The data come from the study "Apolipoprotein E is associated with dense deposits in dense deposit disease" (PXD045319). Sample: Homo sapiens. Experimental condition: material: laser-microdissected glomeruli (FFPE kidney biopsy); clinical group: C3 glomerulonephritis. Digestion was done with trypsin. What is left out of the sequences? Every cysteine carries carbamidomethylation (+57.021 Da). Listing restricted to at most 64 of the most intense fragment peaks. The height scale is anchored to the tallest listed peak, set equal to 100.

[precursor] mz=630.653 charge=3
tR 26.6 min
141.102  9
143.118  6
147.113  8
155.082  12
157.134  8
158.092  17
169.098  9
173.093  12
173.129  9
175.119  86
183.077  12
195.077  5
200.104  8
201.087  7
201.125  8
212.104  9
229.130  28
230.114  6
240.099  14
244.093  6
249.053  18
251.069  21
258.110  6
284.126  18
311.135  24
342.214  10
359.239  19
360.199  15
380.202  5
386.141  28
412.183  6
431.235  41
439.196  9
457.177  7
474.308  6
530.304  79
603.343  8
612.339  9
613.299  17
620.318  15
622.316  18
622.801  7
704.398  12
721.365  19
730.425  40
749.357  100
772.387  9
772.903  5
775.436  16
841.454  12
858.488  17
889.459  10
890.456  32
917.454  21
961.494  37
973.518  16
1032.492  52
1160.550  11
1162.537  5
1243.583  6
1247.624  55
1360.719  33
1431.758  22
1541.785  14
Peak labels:
749.36 → b6
175.12 → y1
530.30 → y5
1032.49 → b9
431.24 → y4
730.43 → y7
917.45 → b8
721.37 → b13-H2O++
284.13 → internal PAD
858.49 → y8
158.09 → y1-NH3
973.52 → y9
620.32 → b5
360.20 → y3
240.10 → internal QE-H2O
841.45 → y8-NH3
1160.55 → b10
889.46 → a8
169.10 → internal PA
612.34 → y6-NH3
141.10 → internal PA-CO
212.10 → internal QT-H2O
173.13 → internal TV-CO
201.13 → internal TV
244.09 → internal DQ
1243.58 → b11-H2O
258.11 → internal QE
412.18 → internal PADQ
230.11 → internal QT
Leading candidate: TRFSQEPADQTVVAGQR, very strong
Modifications: none | Formula: C79H128N26O28 | Theoretical neutral mass: 1888.9391 Da | Intensity explained: 55% | Cleavages seen: 9 of 16 | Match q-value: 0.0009 | From protein: Kin of IRRE-like protein 1 (KIRREL1, Q96J84) | Protein positions: 21-37 | Specificity: one end was not made by the enzyme